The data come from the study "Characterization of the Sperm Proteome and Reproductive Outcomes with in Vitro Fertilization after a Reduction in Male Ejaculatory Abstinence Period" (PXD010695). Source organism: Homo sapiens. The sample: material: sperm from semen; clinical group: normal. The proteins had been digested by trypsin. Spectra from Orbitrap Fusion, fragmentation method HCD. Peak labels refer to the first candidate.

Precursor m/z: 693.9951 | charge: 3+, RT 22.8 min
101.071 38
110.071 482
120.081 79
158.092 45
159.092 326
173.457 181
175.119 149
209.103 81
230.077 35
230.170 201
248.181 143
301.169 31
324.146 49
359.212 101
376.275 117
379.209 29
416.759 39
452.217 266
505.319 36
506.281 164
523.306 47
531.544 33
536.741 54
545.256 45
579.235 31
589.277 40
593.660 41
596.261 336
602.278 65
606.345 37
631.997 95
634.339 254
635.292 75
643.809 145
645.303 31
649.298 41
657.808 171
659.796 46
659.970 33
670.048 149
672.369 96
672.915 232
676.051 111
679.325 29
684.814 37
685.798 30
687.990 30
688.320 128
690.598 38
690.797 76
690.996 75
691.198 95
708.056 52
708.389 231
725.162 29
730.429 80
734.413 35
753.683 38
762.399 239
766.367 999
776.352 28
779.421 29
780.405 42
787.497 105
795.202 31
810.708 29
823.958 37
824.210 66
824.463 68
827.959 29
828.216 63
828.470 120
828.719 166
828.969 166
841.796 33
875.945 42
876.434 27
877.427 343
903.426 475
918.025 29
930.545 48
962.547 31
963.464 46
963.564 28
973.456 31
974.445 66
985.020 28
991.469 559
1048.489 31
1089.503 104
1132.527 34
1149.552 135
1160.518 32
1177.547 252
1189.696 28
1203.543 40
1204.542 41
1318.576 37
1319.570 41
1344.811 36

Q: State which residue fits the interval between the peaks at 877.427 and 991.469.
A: A difference of 114.042 is observed; it matches asparagine (N), residue mass 114.043.

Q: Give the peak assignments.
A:
175.119: y_1 +R
379.209: y_3 +GF
596.261: y_5 +GC(cam)
766.367: y_7 +AV
903.426: y_8 +H
452.217: y_8(2+)
1089.503: y_9 +W
545.256: y_9(2+)
1203.543: y_10 +N
602.278: y_10(2+)
1318.576: y_11 +N(deam)
659.796: y_11(2+)
359.212: b_1 +(tmt)-E
506.281: b_2 +F
634.339: b_3 +Q
762.399: b_4 +Q
877.427: b_5 +N(deam)
991.469: b_6 +N
1177.547: b_7 +W
657.808: b_8(2+) +H
158.092: y_1-17
579.235: y_5-17
536.741: y_9-17(2+)
973.456: b_6-18
974.445: b_6-17
1160.518: b_7-17
649.298: b_8-17(2+)
684.814: b_9-17(2+)
606.345: a_3
1149.552: a_7
687.990: parent-18(3+)
688.320: parent-17(3+)
209.103: int(HA)
230.077: int(N(deam)N)
324.146: int(WH)
101.071: imm Q
110.071: imm H
120.081: imm F
159.092: imm W
230.170: intact tag
1204.542: y_10+i
1319.570: y_11+i

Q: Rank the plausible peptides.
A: (tmt)-EFQQN(deam)NWHAVGC(cam)GFR (secure, 98%)

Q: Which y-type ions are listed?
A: y1, y3, y5, y7, y8, y9, y10 and y11.

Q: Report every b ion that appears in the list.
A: b1, b2, b3, b4, b5, b6, b7 and b8.